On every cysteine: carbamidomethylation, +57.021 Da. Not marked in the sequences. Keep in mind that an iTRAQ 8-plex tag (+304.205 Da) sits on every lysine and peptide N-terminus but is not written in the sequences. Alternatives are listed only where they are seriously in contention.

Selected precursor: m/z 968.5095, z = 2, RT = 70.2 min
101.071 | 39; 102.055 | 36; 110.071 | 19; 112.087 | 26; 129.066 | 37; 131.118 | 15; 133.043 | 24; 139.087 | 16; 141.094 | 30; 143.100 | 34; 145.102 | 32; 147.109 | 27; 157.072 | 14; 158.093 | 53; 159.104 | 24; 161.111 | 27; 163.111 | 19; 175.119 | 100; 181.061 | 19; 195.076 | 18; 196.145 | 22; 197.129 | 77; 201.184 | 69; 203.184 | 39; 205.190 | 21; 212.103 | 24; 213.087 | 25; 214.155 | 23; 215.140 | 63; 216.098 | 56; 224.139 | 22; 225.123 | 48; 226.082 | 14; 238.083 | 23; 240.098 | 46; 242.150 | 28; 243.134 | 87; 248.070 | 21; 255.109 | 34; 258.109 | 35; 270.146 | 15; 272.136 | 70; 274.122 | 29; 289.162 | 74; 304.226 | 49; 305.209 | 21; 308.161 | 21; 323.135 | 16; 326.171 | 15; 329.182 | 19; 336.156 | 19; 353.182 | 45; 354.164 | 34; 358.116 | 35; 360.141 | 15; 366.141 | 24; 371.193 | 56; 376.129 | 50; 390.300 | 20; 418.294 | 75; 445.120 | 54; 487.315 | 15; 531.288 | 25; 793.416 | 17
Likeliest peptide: LCSQLEQLELENR
Conf.: highly likely
Also possible: -
Modified residues: only the fixed ones | Theoretical neutral mass: 1935.0038 Da | Error: +0.3 ppm
Ion assignments: Q immonium = 101.071; E immonium = 102.055; R-NH3 immonium = 112.087; C(cam) immonium = 133.043; y1-NH3+ = 158.093; y1+ = 175.119; y2-NH3+ = 272.136; y2+ = 289.162; tag ion = 305.209; a1+ = 390.300; b1+ = 418.294; y4+ = 531.288; b4+ = 793.416

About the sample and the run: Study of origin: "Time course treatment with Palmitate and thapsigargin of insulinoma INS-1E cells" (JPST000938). Species: Rattus rattus. Sample details: material: INS-1E insulinoma cells; strain: INS-1E. Digestion of the proteins employed trypsin. The instrument was LTQ Orbitrap Velos, and the fragmentation method was HCD.